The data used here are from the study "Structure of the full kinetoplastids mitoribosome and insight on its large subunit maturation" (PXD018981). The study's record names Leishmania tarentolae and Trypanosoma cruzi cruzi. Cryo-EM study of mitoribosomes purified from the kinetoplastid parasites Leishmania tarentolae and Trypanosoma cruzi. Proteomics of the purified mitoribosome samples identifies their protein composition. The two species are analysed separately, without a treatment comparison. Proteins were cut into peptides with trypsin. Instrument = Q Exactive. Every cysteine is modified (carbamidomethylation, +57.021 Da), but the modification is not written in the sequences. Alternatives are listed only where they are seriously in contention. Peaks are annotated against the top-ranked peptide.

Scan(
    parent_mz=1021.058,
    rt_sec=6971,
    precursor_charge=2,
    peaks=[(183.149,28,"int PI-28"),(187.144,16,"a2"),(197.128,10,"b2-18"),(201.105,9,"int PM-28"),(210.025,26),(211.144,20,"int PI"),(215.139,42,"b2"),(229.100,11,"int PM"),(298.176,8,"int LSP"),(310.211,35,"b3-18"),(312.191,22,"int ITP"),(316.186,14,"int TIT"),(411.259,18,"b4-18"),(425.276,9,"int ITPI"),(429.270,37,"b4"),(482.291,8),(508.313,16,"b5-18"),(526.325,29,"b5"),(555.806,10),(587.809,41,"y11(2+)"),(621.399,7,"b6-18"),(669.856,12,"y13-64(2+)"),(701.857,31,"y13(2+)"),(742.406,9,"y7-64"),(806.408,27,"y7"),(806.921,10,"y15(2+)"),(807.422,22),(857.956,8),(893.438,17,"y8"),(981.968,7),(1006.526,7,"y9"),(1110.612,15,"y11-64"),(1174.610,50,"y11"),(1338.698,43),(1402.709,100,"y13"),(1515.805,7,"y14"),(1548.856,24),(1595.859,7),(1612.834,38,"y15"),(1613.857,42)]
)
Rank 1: LTITPIPMPALSPTM(ox)EKGK
Confidence: fairly confident
Modified residues: oxidation on M15
Calculated monoisotopic mass: 2040.0999 Da
Matched intensity: 78%
Order not fixed by the main ion series: L1-T2, I3-T4, P7-M8, P9-A10, P13-K19